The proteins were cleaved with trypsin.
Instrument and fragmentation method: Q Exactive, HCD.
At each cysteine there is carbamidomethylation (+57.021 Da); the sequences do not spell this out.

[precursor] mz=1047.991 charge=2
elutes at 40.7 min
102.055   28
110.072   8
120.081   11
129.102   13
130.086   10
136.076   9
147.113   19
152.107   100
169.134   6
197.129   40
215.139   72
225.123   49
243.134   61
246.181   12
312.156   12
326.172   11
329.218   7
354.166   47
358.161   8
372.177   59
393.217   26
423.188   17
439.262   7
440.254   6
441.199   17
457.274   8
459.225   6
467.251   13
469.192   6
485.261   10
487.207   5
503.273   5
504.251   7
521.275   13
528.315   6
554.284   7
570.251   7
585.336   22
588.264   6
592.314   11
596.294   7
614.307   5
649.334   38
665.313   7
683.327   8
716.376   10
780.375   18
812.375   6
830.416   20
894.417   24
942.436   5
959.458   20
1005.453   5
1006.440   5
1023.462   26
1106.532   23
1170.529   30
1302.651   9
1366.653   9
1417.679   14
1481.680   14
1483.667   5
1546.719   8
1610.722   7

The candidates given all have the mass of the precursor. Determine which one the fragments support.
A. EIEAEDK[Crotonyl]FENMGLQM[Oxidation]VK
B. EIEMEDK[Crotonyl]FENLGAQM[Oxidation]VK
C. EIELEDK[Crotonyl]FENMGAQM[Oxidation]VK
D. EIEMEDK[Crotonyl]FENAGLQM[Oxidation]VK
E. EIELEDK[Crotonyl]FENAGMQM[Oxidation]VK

(C)
Series b and y, matched ions: 6 for A, 8 for B, 17 for C, 6 for D and 15 for E.

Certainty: confident, 99%
Marked peaks: 215.139 (a2), 243.134 (b2), 372.177 (b3), 225.123 (b2-H2O), 354.166 (b3-H2O), 649.334 (y6), 1170.529 (y10), 102.055 (a1), 393.217 (y3), 1023.462 (y9), 894.417 (y8), 1106.532 (y10-CH4SO), 585.336 (y6-CH4SO), 830.416 (y8-CH4SO), 959.458 (y9-CH4SO), 147.113 (y1), 780.375 (y7), 423.188 (EDK[Crotonyl]-H2O internal), 441.199 (EDK[Crotonyl] internal), 1481.680 (y12), 1417.679 (y12-CH4SO), 129.102 (y1-H2O), 467.251 (b4-H2O), 521.275 (y4), 312.156 (DK[Crotonyl] internal), 246.181 (y2), 592.314 (y5), 120.081 (imm F), 485.261 (b4), 130.086 (y1-NH3), 716.376 (y7-CH4SO), 1302.651 (y11-CH4SO), 1366.653 (y11), 1546.719 (y13-CH4SO), 457.274 (y4-CH4SO), 358.161 (LED internal), 1610.722 (y13), 554.284 (LEDK[Crotonyl] internal), 596.294 (b5-H2O), 504.251 (y4-NH3), 329.218 (y3-CH4SO), 459.225 (DK[Crotonyl]F internal), 588.264 (EDK[Crotonyl]F internal), 528.315 (y5-CH4SO), 614.307 (b5), 487.207 (ELED internal), 1006.440 (y9-NH3), 1005.453 (y9-H2O)